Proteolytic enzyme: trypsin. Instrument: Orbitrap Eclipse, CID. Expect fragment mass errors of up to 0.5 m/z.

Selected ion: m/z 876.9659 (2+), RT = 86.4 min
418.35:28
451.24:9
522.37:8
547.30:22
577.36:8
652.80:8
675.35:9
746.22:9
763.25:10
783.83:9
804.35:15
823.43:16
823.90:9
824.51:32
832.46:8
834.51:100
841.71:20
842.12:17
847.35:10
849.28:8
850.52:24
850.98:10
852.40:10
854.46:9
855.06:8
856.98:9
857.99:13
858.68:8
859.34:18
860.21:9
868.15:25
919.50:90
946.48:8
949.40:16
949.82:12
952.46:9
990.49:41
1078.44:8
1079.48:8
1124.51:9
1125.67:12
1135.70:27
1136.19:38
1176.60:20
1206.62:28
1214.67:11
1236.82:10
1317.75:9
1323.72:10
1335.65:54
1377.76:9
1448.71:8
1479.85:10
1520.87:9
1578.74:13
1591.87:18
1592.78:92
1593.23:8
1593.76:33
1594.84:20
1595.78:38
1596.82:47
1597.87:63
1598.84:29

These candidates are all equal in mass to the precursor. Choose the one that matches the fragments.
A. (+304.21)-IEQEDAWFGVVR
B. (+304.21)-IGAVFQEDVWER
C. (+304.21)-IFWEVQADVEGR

A = (+304.21)-IEQEDAWFGVVR. Tally of matched b and y ions: 17 for A, 3 for B and 3 for C.

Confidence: very high
Peak labels: 577.36 (y5); 834.51 (y7); 949.40 (y8); 1078.44 (y9); 1206.62 (y10); 1335.65 (y11); 418.35 (b1); 547.30 (b2); 675.35 (b3); 804.35 (b4); 919.50 (b5); 990.49 (b6); 1176.60 (b7); 1323.72 (b8); 1479.85 (b10); 1578.74 (b11); 868.15 (p-H2O++)